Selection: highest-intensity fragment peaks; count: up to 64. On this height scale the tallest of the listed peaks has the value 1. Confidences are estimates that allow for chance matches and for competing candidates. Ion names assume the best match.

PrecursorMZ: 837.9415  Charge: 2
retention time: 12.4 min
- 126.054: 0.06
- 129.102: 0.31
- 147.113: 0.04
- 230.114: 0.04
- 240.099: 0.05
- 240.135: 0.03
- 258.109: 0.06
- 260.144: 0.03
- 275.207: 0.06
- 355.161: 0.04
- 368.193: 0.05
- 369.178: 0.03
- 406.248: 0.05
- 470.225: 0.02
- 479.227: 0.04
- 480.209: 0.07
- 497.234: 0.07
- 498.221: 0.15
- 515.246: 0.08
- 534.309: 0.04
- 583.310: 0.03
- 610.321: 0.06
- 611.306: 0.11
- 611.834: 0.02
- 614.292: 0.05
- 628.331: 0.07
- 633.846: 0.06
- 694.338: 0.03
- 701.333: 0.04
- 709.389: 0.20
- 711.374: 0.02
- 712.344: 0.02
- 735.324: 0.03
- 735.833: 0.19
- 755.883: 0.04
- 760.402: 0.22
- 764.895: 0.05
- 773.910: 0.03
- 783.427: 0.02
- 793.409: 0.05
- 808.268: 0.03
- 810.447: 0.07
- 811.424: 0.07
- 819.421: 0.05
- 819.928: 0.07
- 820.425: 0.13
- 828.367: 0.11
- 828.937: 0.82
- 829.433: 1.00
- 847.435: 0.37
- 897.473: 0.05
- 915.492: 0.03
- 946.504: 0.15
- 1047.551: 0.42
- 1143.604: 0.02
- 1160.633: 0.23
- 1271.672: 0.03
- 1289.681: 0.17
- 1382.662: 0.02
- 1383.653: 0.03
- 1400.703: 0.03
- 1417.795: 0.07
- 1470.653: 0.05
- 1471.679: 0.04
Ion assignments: 129.102 -> y1-H2O, 147.113 -> y1, 230.114 -> a2, 240.099 -> b2-H2O, 258.109 -> b2, 260.144 -> int MK, 275.207 -> y2, 355.161 -> int PEQ, 368.193 -> b3-H2O, 369.178 -> b3-NH3, 406.248 -> y3, 497.234 -> b4-H2O, 498.221 -> b4-NH3, 515.246 -> b4, 534.309 -> y4, 610.321 -> b5-H2O, 611.306 -> b5-NH3, 628.331 -> b5, 709.389 -> y12++, 711.374 -> b6-H2O, 712.344 -> b6-NH3, 755.883 -> b13-H2O++, 760.402 -> y6, 764.895 -> b13++, 773.910 -> y13++, 810.447 -> b7-H2O, 811.424 -> b7-NH3, 828.937 -> precursor-H2O++, 829.433 -> precursor-NH3++, 847.435 -> y7, 897.473 -> b8-H2O, 946.504 -> y8, 1047.551 -> y9, 1143.604 -> y10-NH3, 1160.633 -> y10, 1271.672 -> y11-H2O, 1289.681 -> y11, 1382.662 -> b12-H2O, 1383.653 -> b12-NH3
Likeliest peptide: QEKEITVSPEQMKK
ID confidence: confident
Chemical formula: C71H123N19O25S; Mass error: +1.6 ppm; Protein: Peptidyl-prolyl cis-trans isomerase (Amuc_1282, B2URM2); Protein's organism: Akkermansia muciniphila; Neutral mass: 1673.868 Da; Residues whose order the peaks leave open: P9-E10

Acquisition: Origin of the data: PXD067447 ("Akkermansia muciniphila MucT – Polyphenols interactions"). Organism: Akkermansia muciniphila ATCC BAA-835. Experimental condition: strain: MucT (ATCC BAA-835); material: cells; medium: basal medium; treatment: vehicle control; time: 12 h. Proteins were subjected to digestion with trypsin. Instrument = Orbitrap Exploris 480; fragmentation = HCD.